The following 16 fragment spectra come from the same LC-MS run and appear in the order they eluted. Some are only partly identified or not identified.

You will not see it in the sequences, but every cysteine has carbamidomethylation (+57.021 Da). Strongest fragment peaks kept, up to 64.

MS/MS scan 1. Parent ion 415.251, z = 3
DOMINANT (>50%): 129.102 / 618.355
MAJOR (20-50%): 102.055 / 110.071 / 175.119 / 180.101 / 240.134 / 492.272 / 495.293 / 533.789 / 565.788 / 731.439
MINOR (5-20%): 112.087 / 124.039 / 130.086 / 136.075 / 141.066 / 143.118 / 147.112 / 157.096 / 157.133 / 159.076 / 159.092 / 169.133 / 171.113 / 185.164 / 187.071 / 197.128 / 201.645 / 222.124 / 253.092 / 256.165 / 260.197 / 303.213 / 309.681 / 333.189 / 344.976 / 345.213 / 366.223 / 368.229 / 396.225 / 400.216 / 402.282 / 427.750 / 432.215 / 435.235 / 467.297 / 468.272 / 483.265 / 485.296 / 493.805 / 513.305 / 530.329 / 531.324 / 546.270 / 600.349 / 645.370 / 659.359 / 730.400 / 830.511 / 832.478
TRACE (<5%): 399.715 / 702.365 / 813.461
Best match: EKGVVLSEVKR
ID confidence: high
Lower-ranked matches: n/a
Bond coverage: 8 of 10
Fragment matches: a1 (102.06), Imm-R-NH3 (112.09), y1 (175.12), y3 2+ (201.65), b2-H2O (240.13), int GVV (256.17), y2 (303.21), y5 2+ (309.68), y6 2+ (366.22), b4-H2O (396.23), y3 (402.28), y9 2+ (493.81), b5-H2O (495.29), b5 (513.31), y4 (531.32), y5-H2O (600.35), y5 (618.36), y6 (731.44), y7 (830.51)

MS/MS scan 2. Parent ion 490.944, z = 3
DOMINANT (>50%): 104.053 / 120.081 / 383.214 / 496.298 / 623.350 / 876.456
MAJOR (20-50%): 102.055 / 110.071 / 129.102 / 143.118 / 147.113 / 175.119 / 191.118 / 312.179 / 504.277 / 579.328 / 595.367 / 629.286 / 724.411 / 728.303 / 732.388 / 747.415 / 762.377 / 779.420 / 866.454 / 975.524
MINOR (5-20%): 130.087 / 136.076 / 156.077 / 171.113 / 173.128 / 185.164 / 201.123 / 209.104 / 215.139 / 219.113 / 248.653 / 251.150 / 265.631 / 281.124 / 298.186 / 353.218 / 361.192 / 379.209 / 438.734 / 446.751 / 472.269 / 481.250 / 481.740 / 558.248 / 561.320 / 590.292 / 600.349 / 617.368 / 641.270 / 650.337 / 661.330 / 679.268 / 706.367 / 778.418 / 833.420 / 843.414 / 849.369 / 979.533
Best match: AVAHISPAEVIAHR
ID confidence: high
Lower-ranked matches: n/a
Bond coverage: 10 of 13
Fragment matches: Imm-E (102.06), Imm-H (110.07), a2 (143.12), b2 (171.11), int IS-CO (173.13), y1 (175.12), int IS (201.12), int AH (209.10), y4 2+ (248.65), y5 2+ (298.19), y2 (312.18), b4 (379.21), y3 (383.21), b9 2+ (438.73), y8 2+ (446.75), y4 (496.30), b6 (579.33), y5 (595.37), y6 (724.41), b8 (747.42), y7-NH3 (778.42), b9 (876.46), b10 (975.52), y9 (979.53)
Probable co-eluting peptide: LHCFALSGNCYK (3+), giving y1 (147.11), b2 (251.15), b4 (558.25), b5 (629.29), y5 (641.27), y6 (728.30)

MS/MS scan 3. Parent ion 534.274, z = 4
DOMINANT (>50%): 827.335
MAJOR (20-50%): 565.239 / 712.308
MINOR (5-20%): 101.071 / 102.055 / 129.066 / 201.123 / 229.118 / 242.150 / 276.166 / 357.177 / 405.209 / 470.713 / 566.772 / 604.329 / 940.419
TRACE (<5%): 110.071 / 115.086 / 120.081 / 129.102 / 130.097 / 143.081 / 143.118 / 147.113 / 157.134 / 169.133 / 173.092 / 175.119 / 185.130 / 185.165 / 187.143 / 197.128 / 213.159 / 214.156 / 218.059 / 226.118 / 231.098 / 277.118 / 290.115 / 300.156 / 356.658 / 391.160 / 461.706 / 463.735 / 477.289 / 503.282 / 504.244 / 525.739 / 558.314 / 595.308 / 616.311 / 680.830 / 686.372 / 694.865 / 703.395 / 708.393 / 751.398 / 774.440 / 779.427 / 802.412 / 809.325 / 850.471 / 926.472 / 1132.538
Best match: GGKRPSYEAADVEAVTGEAVK
ID confidence: fairly high
Lower-ranked matches: n/a
Bond coverage: 7 of 20
Fragment matches: Imm-E (102.06), y1-H2O (129.10), y1 (147.11), b3-NH3 (226.12), y5 (503.28), b11 2+ (566.77), y6 (604.33), b12 2+ (616.31), b13 2+ (680.83), y7-NH3 (686.37), y7 (703.40), y8 (774.44), b11 (1132.54)
Probable co-eluting peptide: GAIDFCETR (2+), giving b2 (129.07), y1 (175.12), b3 (242.15), y2 (276.17), b4 (357.18), y3 (405.21), b5 (504.24), y4 (565.24), y5 (712.31), y6 (827.34), y7 (940.42)

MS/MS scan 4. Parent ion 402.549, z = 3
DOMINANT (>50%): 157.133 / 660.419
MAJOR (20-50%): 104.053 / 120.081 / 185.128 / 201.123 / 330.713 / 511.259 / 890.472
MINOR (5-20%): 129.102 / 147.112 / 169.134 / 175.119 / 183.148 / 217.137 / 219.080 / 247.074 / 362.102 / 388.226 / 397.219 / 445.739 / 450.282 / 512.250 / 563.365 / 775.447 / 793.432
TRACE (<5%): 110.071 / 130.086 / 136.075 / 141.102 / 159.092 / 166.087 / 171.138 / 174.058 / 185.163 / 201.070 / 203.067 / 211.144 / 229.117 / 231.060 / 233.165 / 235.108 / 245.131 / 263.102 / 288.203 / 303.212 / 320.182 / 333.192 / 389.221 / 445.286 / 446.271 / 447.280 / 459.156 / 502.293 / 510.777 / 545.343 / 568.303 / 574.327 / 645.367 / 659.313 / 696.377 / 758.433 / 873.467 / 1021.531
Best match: ALMDDPLFKR
ID confidence: high
Lower-ranked matches: n/a
Bond coverage: 8 of 9
Fragment matches: Imm-M (104.05), Imm-F (120.08), a2 (157.13), y1 (175.12), int PL-CO (183.15), b2 (185.13), int DD-CO (203.07), int PL (211.14), int LM-CO (217.14), int MD-CO (219.08), int DD (231.06), int LM (245.13), int MD (247.07), y2 (303.21), y5 2+ (330.71), int MDD (362.10), y6 2+ (388.23), y7 2+ (445.74), y3 (450.28), int MDDP (459.16), y8 2+ (511.26), y4 (563.37), y5 (660.42), y6 (775.45), y7 (890.47)

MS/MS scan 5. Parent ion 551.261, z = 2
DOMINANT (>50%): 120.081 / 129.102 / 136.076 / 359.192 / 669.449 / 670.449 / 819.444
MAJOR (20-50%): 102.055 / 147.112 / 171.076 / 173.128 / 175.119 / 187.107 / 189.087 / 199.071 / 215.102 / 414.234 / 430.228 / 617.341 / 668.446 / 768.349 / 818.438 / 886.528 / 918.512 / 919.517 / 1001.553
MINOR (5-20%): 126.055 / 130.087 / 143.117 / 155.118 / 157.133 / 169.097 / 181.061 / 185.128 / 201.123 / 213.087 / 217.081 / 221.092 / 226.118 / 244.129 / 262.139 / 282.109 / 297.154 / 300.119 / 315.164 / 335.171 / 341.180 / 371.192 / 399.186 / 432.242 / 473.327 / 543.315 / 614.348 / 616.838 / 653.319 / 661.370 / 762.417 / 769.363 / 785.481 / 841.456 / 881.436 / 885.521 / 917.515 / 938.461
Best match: YGLDYDSLR
ID confidence: fairly high
Lower-ranked matches: n/a
Bond coverage: 5 of 8
Fragment matches: Imm-Y (136.08), y1 (175.12), b2 (221.09), y5 (653.32), y6 (768.35), y7 (881.44), y8 (938.46)
Probable co-eluting peptide: ESTVADKVGFALAPDK (3+), giving y1 (147.11), b2 (217.08), y2 (262.14), y3 (359.19), y4 (430.23), y5 (543.32), y6 (614.35), y8 (818.44), y9 (917.52)

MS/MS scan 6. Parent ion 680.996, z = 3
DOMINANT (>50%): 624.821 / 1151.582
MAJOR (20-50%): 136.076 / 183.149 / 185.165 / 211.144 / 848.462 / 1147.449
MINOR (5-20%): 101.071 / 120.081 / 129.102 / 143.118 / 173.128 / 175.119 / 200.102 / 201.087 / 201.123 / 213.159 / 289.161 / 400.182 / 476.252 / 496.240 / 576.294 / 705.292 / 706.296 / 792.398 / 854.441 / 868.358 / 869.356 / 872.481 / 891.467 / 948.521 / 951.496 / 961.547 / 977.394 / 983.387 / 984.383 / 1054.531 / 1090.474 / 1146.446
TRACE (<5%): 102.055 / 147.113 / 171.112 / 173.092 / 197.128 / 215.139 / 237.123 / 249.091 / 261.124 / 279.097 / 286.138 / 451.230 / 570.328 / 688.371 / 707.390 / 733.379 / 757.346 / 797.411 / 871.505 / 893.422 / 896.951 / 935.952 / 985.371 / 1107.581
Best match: M[Oxidation]TAQEREDLPFTSMLQK
ID confidence: fairly high
Lower-ranked matches: n/a
Bond coverage: 6 of 16
Fragment matches: Imm-Q (101.07), Imm-E (102.06), Imm-F (120.08), y1-H2O (129.10), y1 (147.11), b2 (249.09), y8 2+ (476.25), y13 2+ (797.41), y7 (854.44), y15 2+ (896.95), y8 (951.50), b8 (977.39), b9 (1090.47)
Probable co-eluting peptide: LPPYVFEQVNR (2+), giving y1 (175.12), b2 (211.14), y2 (289.16), b5 (570.33), y6 (792.40), y7 (891.47), y8 (1054.53), y9 (1151.58)

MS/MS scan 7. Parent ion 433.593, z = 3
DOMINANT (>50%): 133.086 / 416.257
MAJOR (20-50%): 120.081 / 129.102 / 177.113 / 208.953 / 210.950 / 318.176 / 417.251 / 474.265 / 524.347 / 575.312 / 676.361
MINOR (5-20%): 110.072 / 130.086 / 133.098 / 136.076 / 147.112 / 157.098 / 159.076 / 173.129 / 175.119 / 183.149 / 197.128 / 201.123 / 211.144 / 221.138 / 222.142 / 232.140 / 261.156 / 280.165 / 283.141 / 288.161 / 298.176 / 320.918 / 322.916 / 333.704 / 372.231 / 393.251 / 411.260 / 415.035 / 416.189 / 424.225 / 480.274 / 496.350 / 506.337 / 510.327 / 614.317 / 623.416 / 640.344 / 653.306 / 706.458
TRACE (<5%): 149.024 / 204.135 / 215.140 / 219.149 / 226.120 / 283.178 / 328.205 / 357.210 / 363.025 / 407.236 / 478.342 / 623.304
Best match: LPLSLVTTGVGNK
ID confidence: high
Lower-ranked matches: n/a
Bond coverage: 10 of 12
Fragment matches: y1-H2O (129.10), y1-NH3 (130.09), y1 (147.11), a2 (183.15), b2 (211.14), y2 (261.16), int PLS-H2O (280.17), y6 2+ (288.16), int PLS (298.18), y3 (318.18), b4-H2O (393.25), b4 (411.26), y4 (417.25), y5 (474.27), a5 (496.35), b5-H2O (506.34), int PLSLV (510.33), b5 (524.35), y6 (575.31), b6 (623.42), y7 (676.36), b7-H2O (706.46)

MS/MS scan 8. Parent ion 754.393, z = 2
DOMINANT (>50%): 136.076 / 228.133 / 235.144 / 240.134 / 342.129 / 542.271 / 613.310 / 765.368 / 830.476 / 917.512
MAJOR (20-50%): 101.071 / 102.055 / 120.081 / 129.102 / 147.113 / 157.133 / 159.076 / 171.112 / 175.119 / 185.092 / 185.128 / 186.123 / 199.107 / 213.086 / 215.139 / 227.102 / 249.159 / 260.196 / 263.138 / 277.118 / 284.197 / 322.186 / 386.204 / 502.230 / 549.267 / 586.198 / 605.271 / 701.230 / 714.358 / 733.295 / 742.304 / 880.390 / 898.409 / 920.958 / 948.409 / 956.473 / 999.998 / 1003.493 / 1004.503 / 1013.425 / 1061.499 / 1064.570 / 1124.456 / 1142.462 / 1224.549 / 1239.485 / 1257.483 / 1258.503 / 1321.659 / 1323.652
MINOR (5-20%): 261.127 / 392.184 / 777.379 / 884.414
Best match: IADGSFSPFTGPIAK
ID confidence: fairly high
Lower-ranked matches: n/a
Bond coverage: 5 of 14
Fragment matches: Imm-F (120.08), y1-H2O (129.10), y1 (147.11), a2 (157.13), b2 (185.13), y8 (830.48), y9 (917.51), y10 (1064.57), y13 (1323.65)
Probable co-eluting peptide: GILYLDEVGEM[Oxidation]PR (2+), giving b2 (171.11), y1 (175.12), b3 (284.20), y5 (605.27), y8 (948.41), y9 (1061.50), y10 (1224.55)

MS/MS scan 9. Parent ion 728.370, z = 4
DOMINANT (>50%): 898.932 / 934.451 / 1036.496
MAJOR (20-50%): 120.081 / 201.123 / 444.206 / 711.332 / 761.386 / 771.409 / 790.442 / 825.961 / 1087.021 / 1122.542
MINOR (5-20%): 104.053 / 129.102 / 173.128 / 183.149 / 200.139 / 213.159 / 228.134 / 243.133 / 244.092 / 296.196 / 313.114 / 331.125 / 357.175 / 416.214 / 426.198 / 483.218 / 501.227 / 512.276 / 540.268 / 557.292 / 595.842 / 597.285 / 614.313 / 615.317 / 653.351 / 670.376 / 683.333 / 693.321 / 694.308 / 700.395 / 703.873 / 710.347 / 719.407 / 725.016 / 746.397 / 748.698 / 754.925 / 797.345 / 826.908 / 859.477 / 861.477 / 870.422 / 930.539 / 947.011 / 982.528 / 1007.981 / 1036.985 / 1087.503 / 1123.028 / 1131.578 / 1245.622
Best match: MSDLNTEGVAGNAAAATAEKGEALIAHAVK
ID confidence: low
Lower-ranked matches: n/a
Fragment matches: Imm-M (104.05), y1-H2O (129.10), y14 2+ (719.41), y15 2+ (754.93), y16 2+ (790.44), y17 2+ (825.96), y18 2+ (861.48), y20 2+ (947.01), y21 2+ (982.53)

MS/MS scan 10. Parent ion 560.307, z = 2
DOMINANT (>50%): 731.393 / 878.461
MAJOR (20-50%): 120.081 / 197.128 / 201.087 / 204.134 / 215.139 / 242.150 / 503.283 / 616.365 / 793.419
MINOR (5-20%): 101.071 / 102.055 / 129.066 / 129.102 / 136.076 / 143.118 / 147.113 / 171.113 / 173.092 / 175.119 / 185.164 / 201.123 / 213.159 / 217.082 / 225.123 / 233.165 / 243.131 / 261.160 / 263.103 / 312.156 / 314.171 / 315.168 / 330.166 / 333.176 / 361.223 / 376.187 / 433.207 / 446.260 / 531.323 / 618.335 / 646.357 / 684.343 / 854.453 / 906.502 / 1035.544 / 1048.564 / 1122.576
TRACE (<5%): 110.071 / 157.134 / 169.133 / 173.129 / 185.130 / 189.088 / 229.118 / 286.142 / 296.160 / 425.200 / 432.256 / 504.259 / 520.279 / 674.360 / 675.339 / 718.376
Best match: AGIFDIGLEGK
ID confidence: high
Lower-ranked matches: n/a
Bond coverage: 10 of 10
Fragment matches: a2 (101.07), Imm-E (102.06), Imm-F (120.08), b2 (129.07), y1-H2O (129.10), int GI-CO (143.12), y1 (147.11), int GI (171.11), int DI-CO (201.12), y2 (204.13), int DI (229.12), int IF-CO (233.17), b3 (242.15), int IF (261.16), int FD (263.10), y3-H2O (315.17), y3 (333.18), int IFD (376.19), int GIFD (433.21), y4 (446.26), y5 (503.28), y6 (616.37), y7 (731.39), y8 (878.46), y10 (1048.56)

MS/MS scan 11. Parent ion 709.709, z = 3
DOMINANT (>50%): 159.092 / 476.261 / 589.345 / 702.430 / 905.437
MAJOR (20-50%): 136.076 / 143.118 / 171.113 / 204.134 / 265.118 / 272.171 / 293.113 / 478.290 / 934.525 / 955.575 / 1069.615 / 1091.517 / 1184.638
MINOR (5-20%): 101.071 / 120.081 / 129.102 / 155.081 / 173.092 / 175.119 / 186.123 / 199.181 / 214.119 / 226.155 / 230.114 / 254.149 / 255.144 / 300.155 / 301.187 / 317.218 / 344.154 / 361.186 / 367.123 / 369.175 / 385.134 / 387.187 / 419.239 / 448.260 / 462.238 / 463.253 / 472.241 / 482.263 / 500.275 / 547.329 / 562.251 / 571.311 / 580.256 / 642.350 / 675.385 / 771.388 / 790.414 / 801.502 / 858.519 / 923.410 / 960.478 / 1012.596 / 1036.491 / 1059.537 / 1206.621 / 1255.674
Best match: AVESLAAETADGGPGVIIGFPR
ID confidence: high
Lower-ranked matches: n/a
Bond coverage: 20 of 21
Fragment matches: Imm-F (120.08), a2 (143.12), int GP (155.08), b2 (171.11), int TA (173.09), y1 (175.12), int PGV (254.15), y2-NH3 (255.14), y2 (272.17), b3 (300.16), b4-H2O (369.18), b4 (387.19), y3 (419.24), y4 (476.26), y9 2+ (478.29), b5-H2O (482.26), b5 (500.28), b6 (571.31), y5 (589.35), b7 (642.35), y6 (702.43), b8 (771.39), y7 (801.50), y8 (858.52), y9 (955.58), y10 (1012.60), y11 (1069.62), y12 (1184.64), y13 (1255.67)
Probable co-eluting peptide: YESTVTQNLWDDGAVMLGK (3+), giving y2 (204.13), b2 (293.11), y3 (317.22), y4 (448.26), y5 (547.33), y7 (675.39), y8 (790.41), y9 (905.44), b8 (923.41), b9 (1036.49), y10 (1091.52)

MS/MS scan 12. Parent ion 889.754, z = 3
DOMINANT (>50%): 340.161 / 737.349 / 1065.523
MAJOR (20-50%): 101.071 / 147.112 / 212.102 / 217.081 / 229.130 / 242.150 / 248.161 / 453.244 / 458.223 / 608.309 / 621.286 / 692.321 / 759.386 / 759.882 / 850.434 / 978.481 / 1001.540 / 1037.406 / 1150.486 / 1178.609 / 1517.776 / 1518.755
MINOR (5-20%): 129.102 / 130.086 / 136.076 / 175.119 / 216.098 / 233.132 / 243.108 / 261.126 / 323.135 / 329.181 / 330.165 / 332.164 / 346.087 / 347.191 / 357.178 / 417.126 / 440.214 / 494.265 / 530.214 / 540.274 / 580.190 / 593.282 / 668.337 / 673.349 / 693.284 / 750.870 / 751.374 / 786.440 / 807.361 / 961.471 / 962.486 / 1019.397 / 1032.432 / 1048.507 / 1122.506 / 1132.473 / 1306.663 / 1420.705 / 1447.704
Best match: TDLQYADDDIPNQLSQIENM[Oxidation]VTK
ID confidence: high
Lower-ranked matches: n/a
Bond coverage: 19 of 22
Fragment matches: Imm-Q (101.07), y1-H2O (129.10), y1-NH3 (130.09), Imm-Y (136.08), y1 (147.11), int PN (212.10), int SQ (216.10), b2 (217.08), int LQ (242.15), int NQ (243.11), y2 (248.16), int QLS (329.18), b3 (330.17), int PNQ (340.16), int DDD (346.09), int DLQ (357.18), int ADDD (417.13), b4-H2O (440.21), int IPNQ (453.24), b4 (458.22), y4 (494.27), int PNQLS (540.27), y5 (608.31), b5 (621.29), int PNQLSQ (668.34), y6-CH4SO (673.35), b6 (692.32), y6 (737.35), y13-NH3 2+ (750.87), y13-NH3 2+ iso1 (751.37), y13 2+ (759.39), y13 2+ iso1 (759.88), y7-CH4SO (786.44), b7 (807.36), y7 (850.43), y8-NH3 (961.47), y8 (978.48), b9-H2O (1019.40), b9 (1037.41), y9-NH3 (1048.51), y9 (1065.52), b10-H2O (1132.47), b10 (1150.49), y10 (1178.61), y11 (1306.66), y12 (1420.71), y13 (1517.78)

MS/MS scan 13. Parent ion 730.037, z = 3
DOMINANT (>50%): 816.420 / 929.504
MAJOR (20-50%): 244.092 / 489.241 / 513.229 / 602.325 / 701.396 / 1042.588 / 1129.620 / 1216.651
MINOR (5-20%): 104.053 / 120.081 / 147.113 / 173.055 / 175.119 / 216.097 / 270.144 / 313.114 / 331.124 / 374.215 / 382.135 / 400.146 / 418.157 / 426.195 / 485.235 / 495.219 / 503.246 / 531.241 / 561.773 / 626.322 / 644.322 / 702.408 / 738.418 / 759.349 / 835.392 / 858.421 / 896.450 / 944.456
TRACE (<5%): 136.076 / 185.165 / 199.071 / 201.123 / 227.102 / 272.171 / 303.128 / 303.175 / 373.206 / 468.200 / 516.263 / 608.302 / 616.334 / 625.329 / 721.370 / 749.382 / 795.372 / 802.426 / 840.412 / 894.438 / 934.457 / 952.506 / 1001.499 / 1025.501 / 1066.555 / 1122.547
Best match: TPLNQALVDNPEFSSWLEK
ID confidence: fairly high
Lower-ranked matches: n/a
Bond coverage: 8 of 18
Fragment matches: Imm-F (120.08), y1 (147.11), y9 2+ (561.77), b6-NH3 (608.30), b6 (625.33), b7 (738.42), y6 (749.38), y7 (896.45), b9 (952.51), y8 (1025.50), b10 (1066.56), y9 (1122.55)
Probable co-eluting peptide: DGASSLLDVLDAQR (2+), giving b2 (173.06), y1 (175.12), b3 (244.09), y2 (303.18), b4 (331.12), y3 (374.22), b5 (418.16), y4 (489.24), b6 (531.24), y5 (602.33), b7 (644.32), y6 (701.40), b8 (759.35), y7 (816.42), b9 (858.42), y8 (929.50), y9 (1042.59), y10 (1129.62), y11 (1216.65)

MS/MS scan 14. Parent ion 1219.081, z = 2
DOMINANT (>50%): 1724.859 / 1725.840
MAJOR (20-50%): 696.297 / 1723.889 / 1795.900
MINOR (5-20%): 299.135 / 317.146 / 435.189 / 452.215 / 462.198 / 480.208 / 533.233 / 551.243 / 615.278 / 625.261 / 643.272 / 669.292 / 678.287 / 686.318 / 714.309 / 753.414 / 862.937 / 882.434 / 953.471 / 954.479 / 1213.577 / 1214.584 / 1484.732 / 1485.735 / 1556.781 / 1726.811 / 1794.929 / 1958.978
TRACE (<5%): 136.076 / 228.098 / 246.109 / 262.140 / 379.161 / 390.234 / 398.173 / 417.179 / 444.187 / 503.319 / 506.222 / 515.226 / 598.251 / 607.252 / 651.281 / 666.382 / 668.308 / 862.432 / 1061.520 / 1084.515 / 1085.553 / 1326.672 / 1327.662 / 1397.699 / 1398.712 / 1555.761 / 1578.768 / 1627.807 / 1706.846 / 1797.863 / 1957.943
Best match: TGSAYYAPAASAIEMAESYLKDK
ID confidence: high
Lower-ranked matches: n/a
Bond coverage: 15 of 22
Fragment matches: Imm-Y (136.08), b3-H2O (228.10), b3 (246.11), y2 (262.14), b4-H2O (299.14), b4 (317.15), int GSAY (379.16), y3 (390.23), int AYY (398.17), a5 (452.22), b5-H2O (462.20), b5 (480.21), y4 (503.32), a6 (615.28), b6-H2O (625.26), b6 (643.27), y5 (666.38), a7 (686.32), b7-H2O (696.30), b7 (714.31), y6 (753.41), y16 2+ (862.43), y10 (1213.58), y10 iso1 (1214.58), y11 (1326.67), y12 (1397.70), y12 iso1 (1398.71), y13 (1484.73), y14 (1555.76), y18 (1957.94)

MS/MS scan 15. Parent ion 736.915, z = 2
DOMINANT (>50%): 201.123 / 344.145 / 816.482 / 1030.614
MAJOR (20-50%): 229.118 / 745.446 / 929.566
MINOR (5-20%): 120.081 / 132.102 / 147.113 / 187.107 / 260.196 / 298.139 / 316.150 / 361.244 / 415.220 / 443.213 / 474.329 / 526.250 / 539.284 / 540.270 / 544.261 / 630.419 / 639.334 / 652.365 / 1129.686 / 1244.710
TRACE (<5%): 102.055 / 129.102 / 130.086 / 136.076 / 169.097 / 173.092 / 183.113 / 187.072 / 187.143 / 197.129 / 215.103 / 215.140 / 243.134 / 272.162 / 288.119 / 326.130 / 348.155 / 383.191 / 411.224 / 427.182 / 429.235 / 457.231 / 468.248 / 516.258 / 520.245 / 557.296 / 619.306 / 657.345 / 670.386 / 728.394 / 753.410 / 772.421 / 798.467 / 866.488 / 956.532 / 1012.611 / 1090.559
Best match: DLDVTLADGVLTIK
ID confidence: high
Lower-ranked matches: n/a
Bond coverage: 11 of 13
Fragment matches: y1-H2O (129.10), y1-NH3 (130.09), y1 (147.11), int AD (187.07), int DV-CO (187.11), int TL-CO (187.14), int TL-H2O (197.13), a2 (201.12), int DV (215.10), int TL (215.14), b2 (229.12), y2 (260.20), a3 (316.15), b3 (344.15), y3 (361.24), a4 (415.22), int LDVT (429.24), b4 (443.21), y4 (474.33), b5-H2O (526.25), b5 (544.26), y6 (630.42), b6-H2O (639.33), b6 (657.35), y7 (745.45), y8-H2O (798.47), y8 (816.48), y9 (929.57), y10-H2O (1012.61), y10 (1030.61), y11 (1129.69), y12 (1244.71)

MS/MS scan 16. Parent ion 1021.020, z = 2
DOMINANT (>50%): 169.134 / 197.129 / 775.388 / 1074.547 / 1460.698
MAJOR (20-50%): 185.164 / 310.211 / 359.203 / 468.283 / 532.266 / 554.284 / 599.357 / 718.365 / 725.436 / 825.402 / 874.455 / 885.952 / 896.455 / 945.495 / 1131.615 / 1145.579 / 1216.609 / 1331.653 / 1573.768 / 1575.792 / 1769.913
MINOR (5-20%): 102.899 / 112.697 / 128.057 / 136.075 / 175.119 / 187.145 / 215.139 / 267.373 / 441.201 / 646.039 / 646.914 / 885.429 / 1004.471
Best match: TGIPVIEDAAEAVGSVWNGR
ID confidence: high
Lower-ranked matches: n/a
Bond coverage: 13 of 19
Fragment matches: int PV-CO (169.13), y1 (175.12), int PV (197.13), b5 (468.28), y4 (532.27), int PVIED (554.28), y6 (718.37), y7 (775.39), y8 (874.46), y9 (945.50), y10 (1074.55), y11 (1145.58), y12 (1216.61), y13 (1331.65), y14 (1460.70), y15 (1573.77), y17 (1769.91)

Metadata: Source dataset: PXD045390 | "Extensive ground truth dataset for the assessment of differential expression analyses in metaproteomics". For digestion, trypsin was used. Instrument and fragmentation method: Orbitrap Exploris 480, HCD.